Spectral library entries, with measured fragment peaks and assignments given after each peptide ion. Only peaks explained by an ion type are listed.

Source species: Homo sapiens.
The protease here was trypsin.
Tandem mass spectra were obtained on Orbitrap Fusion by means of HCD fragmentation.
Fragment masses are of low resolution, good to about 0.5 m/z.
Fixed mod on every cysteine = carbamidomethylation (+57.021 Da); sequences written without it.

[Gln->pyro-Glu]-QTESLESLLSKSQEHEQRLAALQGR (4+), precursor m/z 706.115
213.1 / 146 b2; 342.1 / 111 b3; 411.2 / 332 b4-H2O;
429.2 / 272 b4; 506.9 / 189 y9^2 or y13-H2O^3; 524.2 / 208 b5-H2O;
542.2 / 63 b5; 584.5 / 144 y15^3; 613.6 / 256 y16^3;
639.9 / 165 y11^2; 651.3 / 427 y17^3; 653.3 / 87 b6-H2O;
689.0 / 418 y18^3; 718.1 / 813 y19^3; 761.1 / 1000 y20^3;
768.5 / 70 y13^2; 798.8 / 818 y21^3; 812.1 / 411 y14^2;
876.2 / 169 y15^2; 919.7 / 447 y16^2; 976.1 / 117 y17^2
ID confidence: 0.99

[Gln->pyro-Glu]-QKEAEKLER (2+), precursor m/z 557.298
175.2 / 456 y1; 222.1 / 396 b2-H2O; 240.1 / 875 b2;
304.2 / 572 y2; 351.2 / 592 b3-H2O; 417.3 / 572 y3;
440.2 / 516 b4; 545.4 / 773 y4; 546.3 / 284 y4 isotope;
548.2 / 514 prec-H2O^2; 569.2 / 325 b5; 674.6 / 512 y5;
745.5 / 1000 y6; 874.6 / 575 y7
ID confidence: 0.99